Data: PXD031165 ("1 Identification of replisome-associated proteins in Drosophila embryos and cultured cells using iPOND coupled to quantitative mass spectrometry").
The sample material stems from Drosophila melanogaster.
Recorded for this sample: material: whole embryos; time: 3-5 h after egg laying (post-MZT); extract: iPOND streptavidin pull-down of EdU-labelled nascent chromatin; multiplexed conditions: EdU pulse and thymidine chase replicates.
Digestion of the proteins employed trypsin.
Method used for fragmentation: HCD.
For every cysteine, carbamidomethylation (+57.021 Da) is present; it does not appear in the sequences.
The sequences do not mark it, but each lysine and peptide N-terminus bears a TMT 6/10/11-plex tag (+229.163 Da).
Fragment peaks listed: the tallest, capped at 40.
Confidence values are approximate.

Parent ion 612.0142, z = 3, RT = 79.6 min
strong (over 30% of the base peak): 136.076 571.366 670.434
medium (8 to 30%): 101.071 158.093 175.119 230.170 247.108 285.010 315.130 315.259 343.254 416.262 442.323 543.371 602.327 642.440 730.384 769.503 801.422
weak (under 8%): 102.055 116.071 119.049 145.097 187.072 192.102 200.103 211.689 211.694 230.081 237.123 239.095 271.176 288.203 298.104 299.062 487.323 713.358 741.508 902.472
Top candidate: IVEVVYTAQGEQLR [0.99]
Share of listed intensity explained: 84%
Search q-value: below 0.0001
Protein: Exportin-1 (emb, Q9TVM2)
Protein positions: 28-41
Taxon: Drosophila melanogaster
Order not shown by the fragments: G10-E11
Fragment matches:
imm(Q) 101.07
imm(E) 102.06
imm(Y) 136.08
y1-NH3 158.09
y1 175.12
internal GE 187.07
internal AQ 200.10
intact tag 230.17
y2-NH3 271.18
y2 288.20
internal QGE 315.13
a1 315.26
b1 343.25
y3 416.26
b2 442.32
a3 543.37
b3 571.37
y5 602.33
a4 642.44
b4 670.43
y6-NH3 713.36
y6 730.38
a5 741.51
b5 769.50
y7 801.42
y8 902.47